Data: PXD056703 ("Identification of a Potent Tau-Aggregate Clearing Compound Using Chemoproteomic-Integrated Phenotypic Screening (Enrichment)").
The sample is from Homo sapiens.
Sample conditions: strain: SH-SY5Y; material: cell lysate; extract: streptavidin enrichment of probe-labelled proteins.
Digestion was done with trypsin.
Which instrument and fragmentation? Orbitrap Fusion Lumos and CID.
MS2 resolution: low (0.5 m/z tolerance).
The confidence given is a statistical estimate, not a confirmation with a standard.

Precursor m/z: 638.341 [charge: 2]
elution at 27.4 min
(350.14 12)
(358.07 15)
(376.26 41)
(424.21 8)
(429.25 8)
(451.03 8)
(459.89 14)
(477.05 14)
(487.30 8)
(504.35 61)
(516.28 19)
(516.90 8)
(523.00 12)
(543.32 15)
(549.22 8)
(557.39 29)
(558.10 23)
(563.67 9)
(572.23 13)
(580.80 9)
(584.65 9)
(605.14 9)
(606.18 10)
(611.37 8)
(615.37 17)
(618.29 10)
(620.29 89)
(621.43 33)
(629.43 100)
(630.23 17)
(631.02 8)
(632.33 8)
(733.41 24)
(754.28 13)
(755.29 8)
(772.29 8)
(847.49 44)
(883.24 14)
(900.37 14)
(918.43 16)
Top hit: DELANTQQK[TMT6plex] [0.99]
Mods: a TMT 6/10/11-plex tag on K9; Chemical formula: C50[13C]4H91N14[15N]O20; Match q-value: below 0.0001; Source protein: Kinesin light chain 1 (KLC1, Q07866)
Fragment ions:
376.26	y1
504.35	y2
632.33	y3
733.41	y4
847.49	y5
424.21	y5^2
918.43	y6
459.89	y6^2
516.28	y7^2
580.80	y8^2
358.07	b3
429.25	b4
543.32	b5
772.29	b7
900.37	b8
487.30	y2-NH3
615.37	y3-NH3
754.28	b7-H2O
629.43	precursor-H2O^2